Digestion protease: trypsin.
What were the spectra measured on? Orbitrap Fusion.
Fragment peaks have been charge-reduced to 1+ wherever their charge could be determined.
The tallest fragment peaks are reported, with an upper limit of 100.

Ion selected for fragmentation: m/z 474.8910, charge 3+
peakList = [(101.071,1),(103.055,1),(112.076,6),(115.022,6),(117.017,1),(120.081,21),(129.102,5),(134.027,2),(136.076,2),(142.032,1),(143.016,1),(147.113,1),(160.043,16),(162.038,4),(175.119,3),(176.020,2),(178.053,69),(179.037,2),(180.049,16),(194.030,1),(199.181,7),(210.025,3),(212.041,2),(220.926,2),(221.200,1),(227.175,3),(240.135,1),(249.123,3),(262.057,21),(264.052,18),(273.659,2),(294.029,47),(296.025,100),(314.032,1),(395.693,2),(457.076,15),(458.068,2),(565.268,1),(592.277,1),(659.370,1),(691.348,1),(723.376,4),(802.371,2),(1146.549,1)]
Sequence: FEQLDEDSQRR
Assignment confidence: very likely, 90%
Elemental formula: C58H91N19O23 | Calculated mass: 1421.6535 Da | Mass error: -1.6 ppm | Explained intensity: 9% | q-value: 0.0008 | Measured neutral mass: 1421.651 Da
Explained peaks: Imm-F (120.081), y1 (175.119), a2 (249.123), y6^2 (395.693), y4^2 (273.659), y9 (1146.549), y9-17^2 (565.268), Imm-Q (101.071)